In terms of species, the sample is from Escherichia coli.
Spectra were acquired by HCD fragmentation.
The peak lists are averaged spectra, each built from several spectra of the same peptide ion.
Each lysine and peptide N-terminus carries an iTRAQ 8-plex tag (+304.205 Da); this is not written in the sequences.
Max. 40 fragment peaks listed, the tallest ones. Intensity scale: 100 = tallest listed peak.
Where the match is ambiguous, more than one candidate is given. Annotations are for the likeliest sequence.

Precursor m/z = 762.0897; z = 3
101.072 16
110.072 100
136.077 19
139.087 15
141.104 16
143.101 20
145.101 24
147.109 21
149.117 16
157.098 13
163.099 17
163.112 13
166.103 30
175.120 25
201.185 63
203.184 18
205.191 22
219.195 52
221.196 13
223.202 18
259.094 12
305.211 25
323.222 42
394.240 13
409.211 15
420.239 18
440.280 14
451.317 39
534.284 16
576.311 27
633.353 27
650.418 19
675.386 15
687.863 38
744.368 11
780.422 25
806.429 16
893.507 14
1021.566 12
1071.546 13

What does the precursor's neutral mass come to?
Mass (neutral) 2283.247 Da, computed as (m/z − 1.00728) × 3.

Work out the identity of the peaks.
451.317 -> y1+ +K | 650.418 -> y3+ +AQ | 394.240 -> y4++ +H | 420.239 -> b1+ +D | 534.284 -> b2+ +N | 633.353 -> b3+ +V | 780.422 -> b4+ +F | 893.507 -> b5+ +I | 1021.566 -> b6+ +Q | 101.072 -> immonium Q | 110.072 -> immonium H | 305.211 -> whole tag

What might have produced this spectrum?
DNVFIQLDTFHAQK (99%)

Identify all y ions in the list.
y1, y3 and y4.